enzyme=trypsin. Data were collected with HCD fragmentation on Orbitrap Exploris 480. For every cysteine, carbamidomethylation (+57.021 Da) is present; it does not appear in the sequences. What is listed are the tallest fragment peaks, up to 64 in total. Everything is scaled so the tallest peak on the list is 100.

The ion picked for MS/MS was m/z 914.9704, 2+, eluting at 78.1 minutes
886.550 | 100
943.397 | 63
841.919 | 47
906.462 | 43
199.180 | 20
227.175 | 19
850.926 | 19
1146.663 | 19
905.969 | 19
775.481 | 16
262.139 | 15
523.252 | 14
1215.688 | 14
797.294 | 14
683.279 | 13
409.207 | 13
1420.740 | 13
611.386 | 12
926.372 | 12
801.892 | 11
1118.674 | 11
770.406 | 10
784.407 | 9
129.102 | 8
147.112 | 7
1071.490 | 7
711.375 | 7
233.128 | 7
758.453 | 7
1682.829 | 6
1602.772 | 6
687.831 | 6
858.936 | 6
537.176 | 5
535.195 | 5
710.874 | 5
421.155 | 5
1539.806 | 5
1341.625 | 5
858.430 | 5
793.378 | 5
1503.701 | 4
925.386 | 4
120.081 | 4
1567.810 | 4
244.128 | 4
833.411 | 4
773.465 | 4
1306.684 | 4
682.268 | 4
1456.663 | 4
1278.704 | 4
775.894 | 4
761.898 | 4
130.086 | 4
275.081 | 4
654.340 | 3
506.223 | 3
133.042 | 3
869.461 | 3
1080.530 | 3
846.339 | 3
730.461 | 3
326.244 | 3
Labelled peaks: y1 +K (147.112), y2 +D (262.139), y3 +F (409.207), y4 +N (523.252), y5 +C (683.279), y6 +Y (846.339), y7 +P (943.397), y8 +K (1071.490), y10^2 +RF (687.831), y11 +E (1503.701), y12 +V (1602.772), y12^2 (801.892), y13^2 +L (858.430), b2 +IL (227.175), b3 +V (326.244), b5 +ER (611.386), b6 +F (758.453), b7 +K (886.550), b9 +PY (1146.663), b10 +C (1306.684), b11 +N (1420.740), b11^2 (710.874), b12 +F (1567.810), b12^2 (784.407), b13 +D (1682.829), b13^2 (841.919), y1-H2O (129.102), y1-NH3 (130.086), y2-H2O (244.128), y4-NH3 (506.223), y7-H2O (925.386), y7-NH3 (926.372), y12-NH3^2 (793.378), b12-NH3^2 (775.894), b13-NH3^2 (833.411), a2 (199.180), a6 (730.461), a9 (1118.674), a10 (1278.704), a12 (1539.806), precursor-H2O^2 (905.969), precursor-NH3^2 (906.462), CN internal (275.081), PYC internal (421.155), PYCN internal (535.195), CNFD internal (537.176), PYCNF internal (682.268), PYCNFD internal (797.294), imm(F) (120.081), imm(C(cam)) (133.042), b11^2 13C (711.375), y13^2 13C (858.936)
What it could be: {"ILVERFKPYCNFDK": "99%"}
PTMs: only the fixed ones | Elemental formula: C85H129N21O22S | Explained intensity: 87% | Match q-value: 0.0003 | Cleavage: one end was not made by the enzyme